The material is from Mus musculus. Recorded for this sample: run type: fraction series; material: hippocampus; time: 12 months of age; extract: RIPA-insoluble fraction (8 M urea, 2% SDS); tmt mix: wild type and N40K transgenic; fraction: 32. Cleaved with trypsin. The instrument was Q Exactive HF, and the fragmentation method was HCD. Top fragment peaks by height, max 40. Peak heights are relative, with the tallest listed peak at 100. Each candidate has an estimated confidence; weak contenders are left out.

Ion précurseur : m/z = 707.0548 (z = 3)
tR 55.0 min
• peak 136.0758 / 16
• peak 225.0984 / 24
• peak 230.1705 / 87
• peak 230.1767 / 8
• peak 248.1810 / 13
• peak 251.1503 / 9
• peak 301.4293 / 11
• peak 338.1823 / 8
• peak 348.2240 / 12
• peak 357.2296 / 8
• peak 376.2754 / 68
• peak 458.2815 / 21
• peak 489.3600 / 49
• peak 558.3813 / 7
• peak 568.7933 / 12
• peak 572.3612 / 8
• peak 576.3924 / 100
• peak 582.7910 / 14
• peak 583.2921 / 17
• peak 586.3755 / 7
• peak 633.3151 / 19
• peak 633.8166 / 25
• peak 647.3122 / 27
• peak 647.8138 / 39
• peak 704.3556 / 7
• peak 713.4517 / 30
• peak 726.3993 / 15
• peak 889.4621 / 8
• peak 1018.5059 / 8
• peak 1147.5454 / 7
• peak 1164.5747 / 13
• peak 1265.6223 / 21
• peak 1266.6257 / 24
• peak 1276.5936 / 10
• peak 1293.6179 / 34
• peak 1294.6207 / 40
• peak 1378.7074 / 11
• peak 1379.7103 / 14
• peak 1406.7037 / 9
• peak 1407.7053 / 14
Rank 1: (+229.16)-LDREYEEEIHSLK(+229.16), probability 0.99
Molecular formula: C88[13C]8H153N21[15N]2O30; Share of listed intensity explained: 87%; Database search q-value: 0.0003; Source protein: SynGAP alpha2 isoform (Syngap1, A0A2S1B6B8); Taxon: Mus musculus; Measured neutral mass: 2118.143 Da
Peak annotations: 136.0758 (imm(Y)); 225.0984 (int(HS)); 230.1705 (tag ion); 251.1503 (int(IH)); 338.1823 (int(IHS)); 348.2240 (y4-H2O²⁺); 357.2296 (y4²⁺); 376.2754 (y1); 458.2815 (b2); 489.3600 (y2); 558.3813 (y3-H2O); 576.3924 (y3); 582.7910 (b7²⁺); 583.2921 (b7²⁺ isotope); 647.3122 (b8²⁺); 647.8138 (b8²⁺ isotope); 713.4517 (y4); 726.3993 (b4-NH3); 889.4621 (b5-NH3); 1018.5059 (b6-NH3); 1147.5454 (b7-NH3); 1164.5747 (b7); 1265.6223 (a8); 1266.6257 (a8 isotope); 1276.5936 (b8-NH3); 1293.6179 (b8); 1294.6207 (b8 isotope); 1378.7074 (a9); 1379.7103 (a9 isotope); 1406.7037 (b9); 1407.7053 (b9 isotope)